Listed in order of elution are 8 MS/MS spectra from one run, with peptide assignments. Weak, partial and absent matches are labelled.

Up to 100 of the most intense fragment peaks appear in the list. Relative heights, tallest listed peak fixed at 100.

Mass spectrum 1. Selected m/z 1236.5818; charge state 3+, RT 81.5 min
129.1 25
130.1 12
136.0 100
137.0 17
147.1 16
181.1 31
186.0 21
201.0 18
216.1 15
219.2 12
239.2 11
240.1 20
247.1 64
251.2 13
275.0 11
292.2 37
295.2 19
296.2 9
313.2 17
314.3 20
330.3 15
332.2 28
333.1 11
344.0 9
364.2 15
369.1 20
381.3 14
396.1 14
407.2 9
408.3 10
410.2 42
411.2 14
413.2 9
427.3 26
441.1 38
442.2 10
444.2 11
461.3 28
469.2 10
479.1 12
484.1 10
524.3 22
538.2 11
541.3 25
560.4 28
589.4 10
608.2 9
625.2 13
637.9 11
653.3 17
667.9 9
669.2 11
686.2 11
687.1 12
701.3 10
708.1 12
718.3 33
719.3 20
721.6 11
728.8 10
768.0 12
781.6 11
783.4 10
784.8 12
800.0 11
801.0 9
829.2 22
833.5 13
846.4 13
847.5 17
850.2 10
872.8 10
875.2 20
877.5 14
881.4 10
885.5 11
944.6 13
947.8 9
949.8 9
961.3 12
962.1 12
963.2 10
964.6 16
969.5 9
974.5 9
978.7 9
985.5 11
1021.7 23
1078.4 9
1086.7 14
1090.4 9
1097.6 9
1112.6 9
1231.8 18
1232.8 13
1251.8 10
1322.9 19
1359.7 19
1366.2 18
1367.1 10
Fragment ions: 147.1 [y1 +K], 332.2 [y3 +GK], 461.3 [y4 +E], 560.4 [y5 +V], 718.3 [y7 +GT], 846.4 [y8 +Q], 974.5 [y9 +Q], 1359.7 [y12 +QEQ], 247.1 [b2 +MD], 410.2 [b3 +Y], 538.2 [b4 +Q], 850.2 [b7 +PSQ], 129.1 [y1-H2O], 314.3 [y3-H2O], 136.0 [immonium Y], 411.2 [b3 isotope], 719.3 [y7 isotope]
Top hit: MDYQPSQQPDSLQNQGFQQQQEQQQGTVEGKK (98%)
Modified residues: none
Molecular formula: C154H239N47O58S
Bond coverage: 12 of 31
Neutral mass: 3706.724 Da

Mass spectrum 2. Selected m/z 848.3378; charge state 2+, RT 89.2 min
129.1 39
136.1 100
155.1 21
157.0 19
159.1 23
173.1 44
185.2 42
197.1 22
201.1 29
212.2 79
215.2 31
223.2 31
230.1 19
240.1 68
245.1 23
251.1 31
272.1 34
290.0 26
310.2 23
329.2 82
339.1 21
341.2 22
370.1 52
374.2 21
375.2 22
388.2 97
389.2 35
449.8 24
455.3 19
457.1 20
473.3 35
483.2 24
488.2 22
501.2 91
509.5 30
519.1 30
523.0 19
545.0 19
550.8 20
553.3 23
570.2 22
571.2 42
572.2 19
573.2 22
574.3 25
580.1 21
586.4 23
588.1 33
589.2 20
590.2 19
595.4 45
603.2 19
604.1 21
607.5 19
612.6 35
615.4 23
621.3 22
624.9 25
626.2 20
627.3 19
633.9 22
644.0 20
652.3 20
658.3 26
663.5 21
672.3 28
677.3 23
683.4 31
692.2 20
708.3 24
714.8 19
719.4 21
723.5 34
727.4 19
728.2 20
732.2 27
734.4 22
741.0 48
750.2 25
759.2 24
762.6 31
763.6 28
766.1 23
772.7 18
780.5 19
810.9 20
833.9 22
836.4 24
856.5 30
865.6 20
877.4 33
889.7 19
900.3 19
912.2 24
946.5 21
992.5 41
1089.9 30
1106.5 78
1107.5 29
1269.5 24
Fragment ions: 723.5 [y13++], 251.1 [b2 +YS], 388.2 [b3 +H], 501.2 [b4 +L], 877.4 [b8], 992.5 [b9 +D], 1106.5 [b10 +N], 185.2 [y2-H2O], 370.1 [b3-H2O], 483.2 [b4-H2O], 223.2 [a2], 473.3 [a4], 734.4 [a7], 389.2 [b3 isotope], 1107.5 [b10 isotope]
Top hit: YSHLSSSDDNY[Phospho]GSLA (70%); alternatively YSHLSSSDDNYGS[Phospho]LA (30%)
Neutral mass: 1694.661 Da

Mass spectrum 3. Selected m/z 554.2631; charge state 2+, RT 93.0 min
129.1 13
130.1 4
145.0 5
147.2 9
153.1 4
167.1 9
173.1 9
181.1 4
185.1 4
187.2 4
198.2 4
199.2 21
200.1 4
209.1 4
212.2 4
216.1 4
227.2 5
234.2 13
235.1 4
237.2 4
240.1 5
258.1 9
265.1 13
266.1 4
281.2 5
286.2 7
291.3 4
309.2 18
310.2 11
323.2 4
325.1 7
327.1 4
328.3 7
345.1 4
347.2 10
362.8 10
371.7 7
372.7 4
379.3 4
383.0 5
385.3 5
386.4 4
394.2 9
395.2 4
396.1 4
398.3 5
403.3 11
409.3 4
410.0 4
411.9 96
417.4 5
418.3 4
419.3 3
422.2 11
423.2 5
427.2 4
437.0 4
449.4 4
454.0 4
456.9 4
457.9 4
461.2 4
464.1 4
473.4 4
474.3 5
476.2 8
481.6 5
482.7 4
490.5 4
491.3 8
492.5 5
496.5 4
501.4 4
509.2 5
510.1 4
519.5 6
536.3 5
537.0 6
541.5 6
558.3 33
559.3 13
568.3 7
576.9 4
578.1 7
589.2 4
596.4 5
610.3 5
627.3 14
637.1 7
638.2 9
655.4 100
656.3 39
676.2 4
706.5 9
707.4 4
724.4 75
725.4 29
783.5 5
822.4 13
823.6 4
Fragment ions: 147.2 [y1 +K], 234.2 [y2 +S], 347.2 [y3 +L], 558.3 [y5 +PN], 822.4 [y7 +PS[Phospho]], 411.9 [y7++], 173.1 [b2 +DG], 286.2 [b3 +L], 129.1 [y1-H2O], 627.3 [y6-H3PO4], 724.4 [y7-H3PO4], 145.0 [a2], 258.1 [a3], 559.3 [y5 isotope]
Top hit: DGLPS[Phospho]PNLSK (99%)
Modified residues: phosphorylation on S5
Molecular formula: C44H75N12O19P
Bond coverage: 6 of 9
Neutral mass: 1106.512 Da

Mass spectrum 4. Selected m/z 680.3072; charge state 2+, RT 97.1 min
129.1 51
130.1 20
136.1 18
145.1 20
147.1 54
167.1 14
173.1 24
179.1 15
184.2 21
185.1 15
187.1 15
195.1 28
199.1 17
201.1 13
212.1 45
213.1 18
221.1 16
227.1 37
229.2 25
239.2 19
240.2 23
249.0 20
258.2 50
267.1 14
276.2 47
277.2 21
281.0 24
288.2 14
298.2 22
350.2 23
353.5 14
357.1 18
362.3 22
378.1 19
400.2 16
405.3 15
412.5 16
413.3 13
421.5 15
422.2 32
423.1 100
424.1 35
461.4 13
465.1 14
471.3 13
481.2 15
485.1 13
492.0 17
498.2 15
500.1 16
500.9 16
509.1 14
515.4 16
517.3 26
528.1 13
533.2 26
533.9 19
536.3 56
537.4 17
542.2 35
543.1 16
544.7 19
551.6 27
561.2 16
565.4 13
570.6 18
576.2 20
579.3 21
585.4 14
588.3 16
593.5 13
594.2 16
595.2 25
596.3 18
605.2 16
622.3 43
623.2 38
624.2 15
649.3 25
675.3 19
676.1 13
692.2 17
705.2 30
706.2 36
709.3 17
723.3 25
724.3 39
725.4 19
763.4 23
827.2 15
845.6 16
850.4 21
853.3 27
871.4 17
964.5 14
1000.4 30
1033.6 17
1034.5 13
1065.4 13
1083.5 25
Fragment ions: 147.1 [y1 +K], 276.2 [y2 +E], 423.1 [y3 +F], 536.3 [y4 +L], 649.3 [y5 +L], 763.4 [y6 +N], 850.4 [y7 +S], 964.5 [y8 +N], 229.2 [b2 +NN], 129.1 [y1-H2O], 1033.6 [y9-H3PO4], 212.1 [b2-NH3], 298.2 [b3-H3PO4], 378.1 [b3-H2O], 201.1 [a2], 424.1 [y3 isotope], 537.4 [y4 isotope], 1034.5 [y9-H3PO4 isotope]
Top hit: NNS[Phospho]NSNLLFEK (99%)
Modified residues: phosphorylation on S3
Molecular formula: C54H87N16O23P
Bond coverage: 9 of 10
Neutral mass: 1358.600 Da

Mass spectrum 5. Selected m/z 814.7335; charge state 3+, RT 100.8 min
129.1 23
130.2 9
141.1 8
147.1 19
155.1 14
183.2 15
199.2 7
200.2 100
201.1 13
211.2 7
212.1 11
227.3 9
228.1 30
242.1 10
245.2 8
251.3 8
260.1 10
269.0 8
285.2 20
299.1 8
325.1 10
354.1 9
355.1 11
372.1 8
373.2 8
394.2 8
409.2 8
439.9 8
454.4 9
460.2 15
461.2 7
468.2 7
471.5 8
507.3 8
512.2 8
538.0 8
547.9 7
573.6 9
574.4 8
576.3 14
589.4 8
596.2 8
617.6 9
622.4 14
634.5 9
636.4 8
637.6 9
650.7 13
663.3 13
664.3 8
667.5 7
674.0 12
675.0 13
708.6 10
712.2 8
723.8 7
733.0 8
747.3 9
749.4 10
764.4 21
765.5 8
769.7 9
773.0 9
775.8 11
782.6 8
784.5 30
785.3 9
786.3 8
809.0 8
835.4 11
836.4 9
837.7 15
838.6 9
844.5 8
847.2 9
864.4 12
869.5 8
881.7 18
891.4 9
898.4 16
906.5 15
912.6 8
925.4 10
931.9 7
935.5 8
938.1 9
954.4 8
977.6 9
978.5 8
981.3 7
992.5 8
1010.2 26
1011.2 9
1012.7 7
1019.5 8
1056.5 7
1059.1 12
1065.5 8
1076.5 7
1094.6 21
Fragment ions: 147.1 [y1 +K], 260.1 [y2 +I], 373.2 [y3 +L], 460.2 [y4 +S], 784.5 [y7 +PNI], 898.4 [y8 +N], 1094.6 [y10 +PV], 228.1 [b2 +NI], 372.1 [b4 +SG], 675.0 [b12++], 773.0 [b14++ +PV], 935.5 [b17++ +NPN], 1059.1 [y20-H3PO4++], 354.1 [b4-H2O], 468.2 [b5-NH3], 869.5 [b16-H2O++], 200.2 [a2], 785.3 [y7 isotope]
Top hit: NISGIS[Phospho]HSAPHS[Phospho]PVNPNISLIK (30%); alternatively NISGIS[Phospho]HS[Phospho]APHSPVNPNISLIK (25%); alternatively NISGISHS[Phospho]APHS[Phospho]PVNPNISLIK (20%); alternatively NIS[Phospho]GIS[Phospho]HSAPHSPVNPNISLIK (10%)
Neutral mass: 2441.179 Da

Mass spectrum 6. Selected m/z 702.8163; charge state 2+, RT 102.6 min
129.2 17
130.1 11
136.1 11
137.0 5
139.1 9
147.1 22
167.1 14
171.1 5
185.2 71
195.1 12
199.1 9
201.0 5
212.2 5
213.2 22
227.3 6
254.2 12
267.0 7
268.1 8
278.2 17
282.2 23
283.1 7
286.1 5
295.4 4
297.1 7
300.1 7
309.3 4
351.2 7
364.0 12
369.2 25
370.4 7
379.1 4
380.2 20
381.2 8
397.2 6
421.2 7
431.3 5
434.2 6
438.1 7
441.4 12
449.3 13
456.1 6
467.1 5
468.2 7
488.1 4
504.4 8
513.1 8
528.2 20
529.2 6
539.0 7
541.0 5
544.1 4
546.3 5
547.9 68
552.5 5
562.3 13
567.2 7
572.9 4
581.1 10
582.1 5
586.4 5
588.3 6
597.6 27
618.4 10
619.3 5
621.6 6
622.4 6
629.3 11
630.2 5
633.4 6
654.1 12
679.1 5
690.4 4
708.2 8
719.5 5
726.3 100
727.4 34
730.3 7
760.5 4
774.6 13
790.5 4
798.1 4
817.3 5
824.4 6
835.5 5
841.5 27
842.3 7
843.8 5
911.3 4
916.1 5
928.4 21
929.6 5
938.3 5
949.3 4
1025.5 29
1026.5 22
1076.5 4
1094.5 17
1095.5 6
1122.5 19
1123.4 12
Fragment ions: 147.1 [y1 +K], 278.2 [y2 +M], 441.4 [y3 +Y], 528.2 [y4 +S], 629.3 [y5 +T], 726.3 [y6 +P], 364.0 [y6++], 841.5 [y7 +D], 421.2 [y7++], 928.4 [y8 +S], 1025.5 [y9 +P], 213.2 [b2 +LV], 380.2 [b3 +S[Phospho]], 129.2 [y1-H2O], 824.4 [y7-NH3], 1094.5 [y10-H3PO4], 547.9 [y10-H3PO4++], 195.1 [b2-H2O], 282.2 [b3-H3PO4], 546.3 [b5-H2O], 185.2 [a2], 449.3 [a4], 654.1 [precursor-H3PO4++], 136.1 [immonium Y], 529.2 [y4 isotope], 630.2 [y5 isotope], 727.4 [y6 isotope], 842.3 [y7 isotope], 929.6 [y8 isotope], 1026.5 [y9 isotope], 1095.5 [y10-H3PO4 isotope]
Top hit: LVS[Phospho]PSDPTSYMK (99%)
Modified residues: phosphorylation on S3
Molecular formula: C58H94N13O23PS
Bond coverage: 10 of 11
Neutral mass: 1403.618 Da

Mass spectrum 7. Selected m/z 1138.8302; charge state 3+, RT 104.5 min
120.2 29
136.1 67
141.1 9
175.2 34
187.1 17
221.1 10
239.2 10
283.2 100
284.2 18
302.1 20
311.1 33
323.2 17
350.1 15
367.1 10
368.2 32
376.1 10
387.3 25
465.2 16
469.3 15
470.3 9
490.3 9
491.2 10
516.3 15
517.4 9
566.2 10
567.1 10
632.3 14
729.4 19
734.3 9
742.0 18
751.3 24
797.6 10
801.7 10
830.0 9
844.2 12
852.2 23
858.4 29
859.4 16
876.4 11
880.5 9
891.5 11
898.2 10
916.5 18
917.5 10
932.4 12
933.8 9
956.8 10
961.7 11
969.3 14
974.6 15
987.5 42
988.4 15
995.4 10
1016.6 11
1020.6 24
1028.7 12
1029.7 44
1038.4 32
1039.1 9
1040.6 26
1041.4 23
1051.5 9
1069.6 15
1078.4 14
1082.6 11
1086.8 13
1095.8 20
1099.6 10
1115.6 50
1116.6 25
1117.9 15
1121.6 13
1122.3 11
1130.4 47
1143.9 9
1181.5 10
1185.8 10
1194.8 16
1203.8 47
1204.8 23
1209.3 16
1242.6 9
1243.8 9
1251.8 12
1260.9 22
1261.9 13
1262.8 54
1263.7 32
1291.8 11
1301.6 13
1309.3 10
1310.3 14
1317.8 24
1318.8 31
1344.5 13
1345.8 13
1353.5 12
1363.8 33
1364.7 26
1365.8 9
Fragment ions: 175.2 [y1 +R], 387.3 [y3 +LV], 516.3 [y4 +E], 729.4 [y6 +NV], 987.5 [y8 +EE], 1115.6 [y9 +K], 1262.8 [y10 +F], 1363.8 [y11 +T], 852.2 [y14++ +TTH], 916.5 [y15++ +E], 1038.4 [y17++ +QD], 1095.8 [y18++ +D], 311.1 [b2 +FY], 368.2 [b3 +G], 1345.8 [y11-H2O], 1203.8 [y20-H3PO4++], 1317.8 [y22-H3PO4++], 1242.6 [b11-H3PO4], 283.2 [a2], 858.4 [b15-H3PO4++ or y7], 136.1 [immonium Y], 988.4 [y8 isotope], 1116.6 [y9 isotope], 1263.7 [y10 isotope], 1364.7 [y11 isotope]
Top hit: FYGEDANNFS[Phospho]DQDETTHTFKEENVELVR (85%); alternatively FYGEDANNFSDQDET[Phospho]THTFKEENVELVR (10%)
Modified residues: phosphorylation on S10
Molecular formula: C144H209N38O57P
Bond coverage: 14 of 27
Neutral mass: 3413.469 Da

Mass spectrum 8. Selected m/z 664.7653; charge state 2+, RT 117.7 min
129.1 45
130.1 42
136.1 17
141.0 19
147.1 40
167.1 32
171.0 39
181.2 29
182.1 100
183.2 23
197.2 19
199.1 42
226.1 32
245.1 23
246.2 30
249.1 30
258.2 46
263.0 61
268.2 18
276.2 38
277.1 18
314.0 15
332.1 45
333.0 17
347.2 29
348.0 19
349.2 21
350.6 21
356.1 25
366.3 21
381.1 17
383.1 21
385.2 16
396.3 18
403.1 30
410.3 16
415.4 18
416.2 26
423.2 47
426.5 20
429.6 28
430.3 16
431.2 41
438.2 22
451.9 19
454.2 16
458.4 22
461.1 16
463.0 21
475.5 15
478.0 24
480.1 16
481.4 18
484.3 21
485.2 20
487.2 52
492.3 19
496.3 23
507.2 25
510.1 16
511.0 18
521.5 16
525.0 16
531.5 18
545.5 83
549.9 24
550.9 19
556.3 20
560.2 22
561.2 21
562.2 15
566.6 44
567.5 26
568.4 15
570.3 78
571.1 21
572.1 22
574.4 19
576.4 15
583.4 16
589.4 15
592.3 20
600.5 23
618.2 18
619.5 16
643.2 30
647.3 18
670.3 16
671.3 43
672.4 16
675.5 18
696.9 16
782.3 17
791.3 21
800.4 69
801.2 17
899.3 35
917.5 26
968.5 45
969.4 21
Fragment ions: 147.1 [y1 +K], 276.2 [y2 +E], 423.2 [y3 +F], 570.3 [y4 +F], 671.3 [y5 +T], 800.4 [y6 +E], 899.3 [y7 +V], 263.0 [b2 +DM[Oxidation]], 129.1 [y1-H2O], 782.3 [y6-H2O], 968.5 [y8-H3PO4], 332.1 [b3-H3PO4], 431.2 [b4-H3PO4], 511.0 [b4-H2O], 560.2 [b5-H3PO4], 571.1 [y4 isotope], 672.4 [y5 isotope], 801.2 [y6 isotope], 969.4 [y8-H3PO4 isotope]
Top hit: DM[Oxidation]S[Phospho]VETFFEK (99%)
Modified residues: oxidation on M2 and phosphorylation on S3
Molecular formula: C55H82N11O23PS
Bond coverage: 8 of 9
Neutral mass: 1327.516 Da

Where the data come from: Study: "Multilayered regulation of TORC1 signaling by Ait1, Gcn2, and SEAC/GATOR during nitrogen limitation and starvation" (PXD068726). The sample was sourced from Saccharomyces cerevisiae. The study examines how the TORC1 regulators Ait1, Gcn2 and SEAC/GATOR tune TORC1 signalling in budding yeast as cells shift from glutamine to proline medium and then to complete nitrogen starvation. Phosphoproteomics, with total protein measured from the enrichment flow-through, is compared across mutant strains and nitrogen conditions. Proteolysis: trypsin. For these measurements the instrument was Orbitrap Fusion Lumos. Low-resolution MS/MS; allow 0.5 m/z on fragment masses.